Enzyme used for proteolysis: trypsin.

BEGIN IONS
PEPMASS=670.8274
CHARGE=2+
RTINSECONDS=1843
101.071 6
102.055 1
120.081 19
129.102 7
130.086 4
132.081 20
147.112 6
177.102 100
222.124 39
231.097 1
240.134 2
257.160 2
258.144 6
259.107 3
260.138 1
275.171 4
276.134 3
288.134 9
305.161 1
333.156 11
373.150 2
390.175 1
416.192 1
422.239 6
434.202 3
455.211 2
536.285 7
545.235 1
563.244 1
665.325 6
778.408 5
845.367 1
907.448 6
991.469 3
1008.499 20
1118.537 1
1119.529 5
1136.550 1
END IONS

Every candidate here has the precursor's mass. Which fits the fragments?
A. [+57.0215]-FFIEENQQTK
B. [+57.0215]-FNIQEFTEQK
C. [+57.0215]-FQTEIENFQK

Option C: [+57.0215]-FQTEIENFQK. Matched b and y ions: 2 for A, 4 for B and 12 for C.

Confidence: high
Explained peaks:
immonium Q 101.071
immonium E 102.055
immonium F 120.081
y1-H2O 129.102
y1-NH3 130.086
y1 147.112
a1 177.102
int(TE) 231.097
y2-H2O 257.160
y2-NH3 258.144
y2 275.171
int(FQ) 276.134
a2 305.161
b2 333.156
int(NFQ) 390.175
b3-H2O 416.192
y3 422.239
b3 434.202
y4 536.285
b4-H2O 545.235
b4 563.244
y5 665.325
y6 778.408
y7 907.448
y8-NH3 991.469
y8 1008.499
y9-H2O 1118.537
y9-NH3 1119.529
y9 1136.550